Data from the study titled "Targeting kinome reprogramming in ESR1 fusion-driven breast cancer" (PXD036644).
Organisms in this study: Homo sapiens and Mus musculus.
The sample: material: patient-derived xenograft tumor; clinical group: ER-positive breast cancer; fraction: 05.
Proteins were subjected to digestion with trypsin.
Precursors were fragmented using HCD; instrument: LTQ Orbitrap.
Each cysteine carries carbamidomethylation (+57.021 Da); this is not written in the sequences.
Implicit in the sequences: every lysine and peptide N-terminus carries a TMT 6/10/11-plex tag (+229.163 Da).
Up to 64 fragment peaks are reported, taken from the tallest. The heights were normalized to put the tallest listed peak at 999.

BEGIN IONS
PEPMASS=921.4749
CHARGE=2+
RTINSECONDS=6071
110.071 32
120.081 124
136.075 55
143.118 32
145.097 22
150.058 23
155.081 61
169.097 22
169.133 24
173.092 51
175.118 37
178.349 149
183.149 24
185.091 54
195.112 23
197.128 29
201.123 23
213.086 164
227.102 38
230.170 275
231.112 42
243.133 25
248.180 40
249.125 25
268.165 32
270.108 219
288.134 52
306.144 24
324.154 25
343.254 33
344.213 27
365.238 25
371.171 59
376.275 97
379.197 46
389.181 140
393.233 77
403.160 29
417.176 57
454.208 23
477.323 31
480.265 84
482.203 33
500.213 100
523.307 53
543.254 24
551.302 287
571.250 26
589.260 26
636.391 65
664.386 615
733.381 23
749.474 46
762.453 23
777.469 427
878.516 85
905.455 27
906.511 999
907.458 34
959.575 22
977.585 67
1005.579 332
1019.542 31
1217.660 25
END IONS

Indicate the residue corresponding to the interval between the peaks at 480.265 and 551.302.
Observed difference: 71.037. Matching residue: alanine (A). Residue mass: 71.037.

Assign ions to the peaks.
F immonium at 120.081 | Y immonium at 136.075 | int TA-28 at 145.097 | y1 at 150.058 | int TA-18 at 155.081 | int VP-28 at 169.133 | int TA at 173.092 | int PD-28 at 185.091 | int VP at 197.128 | int PD at 213.086 | tag ion at 230.170 | int IE at 243.133 | y2 at 249.125 | int PDG at 270.108 | int GFT-18 at 288.134 | int GFT at 306.144 | a1 at 365.238 | b1 at 393.233 | int PDGF at 417.176 | b2 at 480.265 | a3 at 523.307 | b3 at 551.302 | int PDGFTA at 589.260 | a4 at 636.391 | b4 at 664.386 | a5 at 749.474 | b5 at 777.469 | a6 at 878.516 | b6 at 906.511 | a7 at 977.585 | b7 at 1005.579 | b9 at 1217.660

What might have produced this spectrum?
YSALIEVPDGFTAVM
Chance of being right: 99%
Also possible: -

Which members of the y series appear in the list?
y1 and y2.

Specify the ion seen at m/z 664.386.
Ion b4 is the peak at m/z 664.386: the first 4 residues (YSAL), charge 1+.

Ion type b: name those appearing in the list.
b1, b2, b3, b4, b5, b6, b7 and b9.